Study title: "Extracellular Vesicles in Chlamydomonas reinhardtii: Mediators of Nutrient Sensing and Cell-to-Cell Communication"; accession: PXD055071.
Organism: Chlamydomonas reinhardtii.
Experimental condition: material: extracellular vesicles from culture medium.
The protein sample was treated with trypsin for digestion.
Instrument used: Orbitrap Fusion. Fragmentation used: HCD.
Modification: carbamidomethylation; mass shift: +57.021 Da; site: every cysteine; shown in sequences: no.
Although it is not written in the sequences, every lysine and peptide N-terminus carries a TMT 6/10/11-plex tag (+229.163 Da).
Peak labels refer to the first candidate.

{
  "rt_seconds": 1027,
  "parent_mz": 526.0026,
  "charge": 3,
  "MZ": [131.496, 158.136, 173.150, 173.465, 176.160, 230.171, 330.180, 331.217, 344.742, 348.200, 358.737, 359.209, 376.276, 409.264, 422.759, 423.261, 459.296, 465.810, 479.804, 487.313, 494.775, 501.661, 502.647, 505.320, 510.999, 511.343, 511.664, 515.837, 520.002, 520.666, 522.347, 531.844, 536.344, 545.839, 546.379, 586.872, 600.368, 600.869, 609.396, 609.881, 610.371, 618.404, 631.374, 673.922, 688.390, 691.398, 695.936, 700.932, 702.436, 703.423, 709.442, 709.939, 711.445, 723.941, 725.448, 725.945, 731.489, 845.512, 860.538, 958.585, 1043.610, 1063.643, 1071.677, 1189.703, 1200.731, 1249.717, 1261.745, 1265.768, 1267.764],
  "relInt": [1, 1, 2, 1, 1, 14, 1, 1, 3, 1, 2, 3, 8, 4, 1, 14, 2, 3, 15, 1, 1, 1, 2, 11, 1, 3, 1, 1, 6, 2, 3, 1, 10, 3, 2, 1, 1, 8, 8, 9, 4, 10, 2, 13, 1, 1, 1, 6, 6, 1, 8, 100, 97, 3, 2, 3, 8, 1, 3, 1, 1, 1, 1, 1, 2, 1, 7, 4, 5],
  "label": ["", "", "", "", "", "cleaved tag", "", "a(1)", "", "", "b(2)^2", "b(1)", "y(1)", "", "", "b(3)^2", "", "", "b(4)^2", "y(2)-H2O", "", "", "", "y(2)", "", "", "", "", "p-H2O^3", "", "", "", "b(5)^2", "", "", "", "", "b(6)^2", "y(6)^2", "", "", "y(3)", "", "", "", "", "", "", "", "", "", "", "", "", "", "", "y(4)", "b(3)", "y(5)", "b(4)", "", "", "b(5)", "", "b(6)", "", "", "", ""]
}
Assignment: EKELIEK
ID confidence: 75%
Alternative assignments: EKEIIEK, 25%